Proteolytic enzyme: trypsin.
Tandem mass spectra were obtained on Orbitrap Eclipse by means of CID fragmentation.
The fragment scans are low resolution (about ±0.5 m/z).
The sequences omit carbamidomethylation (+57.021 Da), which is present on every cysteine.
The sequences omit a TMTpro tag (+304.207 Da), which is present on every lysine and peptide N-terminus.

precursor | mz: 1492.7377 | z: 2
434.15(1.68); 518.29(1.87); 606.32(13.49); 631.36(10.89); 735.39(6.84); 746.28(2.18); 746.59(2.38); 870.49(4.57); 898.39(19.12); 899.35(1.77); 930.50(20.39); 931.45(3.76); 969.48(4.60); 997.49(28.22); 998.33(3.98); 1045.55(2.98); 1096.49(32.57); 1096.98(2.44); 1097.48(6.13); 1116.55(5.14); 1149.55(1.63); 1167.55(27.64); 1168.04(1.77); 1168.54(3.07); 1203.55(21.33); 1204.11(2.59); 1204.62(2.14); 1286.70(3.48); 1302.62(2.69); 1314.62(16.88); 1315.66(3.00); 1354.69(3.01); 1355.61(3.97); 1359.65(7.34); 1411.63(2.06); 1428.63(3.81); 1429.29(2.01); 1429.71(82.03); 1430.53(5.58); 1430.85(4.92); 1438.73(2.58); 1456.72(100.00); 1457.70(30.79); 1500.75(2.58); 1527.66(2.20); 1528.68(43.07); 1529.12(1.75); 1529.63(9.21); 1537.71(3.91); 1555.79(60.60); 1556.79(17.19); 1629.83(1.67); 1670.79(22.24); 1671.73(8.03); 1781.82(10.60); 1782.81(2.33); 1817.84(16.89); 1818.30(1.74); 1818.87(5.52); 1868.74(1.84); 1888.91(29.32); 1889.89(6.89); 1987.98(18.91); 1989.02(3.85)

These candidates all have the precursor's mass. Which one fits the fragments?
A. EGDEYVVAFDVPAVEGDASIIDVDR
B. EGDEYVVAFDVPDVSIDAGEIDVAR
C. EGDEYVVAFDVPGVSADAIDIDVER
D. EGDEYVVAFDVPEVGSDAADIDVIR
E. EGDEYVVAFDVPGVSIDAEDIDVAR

Selected: C, EGDEYVVAFDVPGVSADAIDIDVER.

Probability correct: 99%
Fragment ions: b1 (434.15), y4 (518.29), b3 (606.32), y5 (631.36), b4 (735.39), y6 (746.28), a5 (870.49), b5 (898.39), b5 iso1 (899.35), y8 (930.50), y8 iso1 (931.45), a6 (969.48), b6 (997.49), b6 iso1 (998.33), y9 (1045.55), b7 (1096.49), y10 (1116.55), b8-H2O (1149.55), b8 (1167.55), y11 (1203.55), a9 (1286.70), y12 (1302.62), b9 (1314.62), b9 iso1 (1315.66), y13 (1359.65), b10-H2O (1411.63), b10 (1429.71), b10 iso1 (1430.53), y14-H2O (1438.73), y14 (1456.72), y14 iso1 (1457.70), a11 (1500.75), b11 (1528.68), y15-H2O (1537.71), y15 (1555.79), y15 iso1 (1556.79), y16 (1670.79), y16 iso1 (1671.73), b14 (1781.82), b14 iso1 (1782.81), y17 (1817.84), y18 (1888.91), y18 iso1 (1889.89), y19 (1987.98), y19 iso1 (1989.02)